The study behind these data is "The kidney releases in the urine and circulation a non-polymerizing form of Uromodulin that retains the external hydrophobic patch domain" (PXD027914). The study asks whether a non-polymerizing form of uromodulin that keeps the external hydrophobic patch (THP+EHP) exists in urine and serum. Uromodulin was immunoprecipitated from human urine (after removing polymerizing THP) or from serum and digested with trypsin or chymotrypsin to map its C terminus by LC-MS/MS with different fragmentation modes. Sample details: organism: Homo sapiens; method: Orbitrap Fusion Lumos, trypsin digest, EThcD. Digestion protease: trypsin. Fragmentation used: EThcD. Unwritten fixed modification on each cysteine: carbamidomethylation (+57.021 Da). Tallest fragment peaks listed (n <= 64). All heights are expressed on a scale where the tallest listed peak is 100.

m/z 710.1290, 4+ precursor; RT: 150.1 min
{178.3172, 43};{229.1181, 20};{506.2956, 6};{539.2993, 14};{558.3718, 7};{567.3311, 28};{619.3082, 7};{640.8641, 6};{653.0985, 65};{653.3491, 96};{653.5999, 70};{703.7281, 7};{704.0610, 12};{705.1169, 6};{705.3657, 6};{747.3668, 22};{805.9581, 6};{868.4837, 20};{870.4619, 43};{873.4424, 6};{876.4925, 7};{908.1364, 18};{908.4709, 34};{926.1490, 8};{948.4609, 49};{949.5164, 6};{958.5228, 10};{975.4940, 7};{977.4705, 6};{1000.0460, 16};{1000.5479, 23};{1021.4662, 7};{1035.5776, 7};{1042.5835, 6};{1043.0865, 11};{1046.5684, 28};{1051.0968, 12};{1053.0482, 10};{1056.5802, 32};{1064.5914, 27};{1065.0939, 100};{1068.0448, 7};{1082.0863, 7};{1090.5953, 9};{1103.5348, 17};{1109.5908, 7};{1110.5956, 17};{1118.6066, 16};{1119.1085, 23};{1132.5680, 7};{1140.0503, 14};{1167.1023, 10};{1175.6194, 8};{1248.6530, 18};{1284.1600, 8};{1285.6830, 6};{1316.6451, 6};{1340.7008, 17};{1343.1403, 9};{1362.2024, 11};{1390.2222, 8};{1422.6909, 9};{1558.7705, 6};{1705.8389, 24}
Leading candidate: VEPFEGANIEAAALEFTGIKLDHPLR (confidence 0.99)
Elemental formula: C129H201N33O39 | Theoretical neutral mass: 2836.4759 Da | Explained intensity: 56% | Bond coverage: 15 of 25 | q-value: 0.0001 | Residues the ladder does not order: F4-E5, N8-E10, L14-E15, T17-K20, H23-P24
Peak identities: b2 at 229.1181, z4 at 506.2956, z10²⁺ at 567.3311, c5 at 619.3082, z11²⁺ at 640.8641, y24⁴⁺ at 653.0985, y24⁴⁺ iso1 at 653.3491, y24⁴⁺ iso2 at 653.5999, c7 at 747.3668, z16²⁺ at 868.4837, y24³⁺ at 870.4619, y16²⁺ at 876.4925, z25³⁺ at 908.1364, z25³⁺ iso1 at 908.4709, z19²⁺ at 1046.5684, c20²⁺ at 1053.0482, z20²⁺ at 1082.0863, c10 at 1103.5348, c21²⁺ at 1109.5908, z21²⁺ at 1110.5956, y21²⁺ at 1118.6066, y21²⁺ iso1 at 1119.1085, c22²⁺ at 1167.1023, z23²⁺ at 1248.6530, c24²⁺ at 1284.1600, c13 at 1316.6451, c25²⁺ at 1340.7008, c15 at 1558.7705, c16 at 1705.8389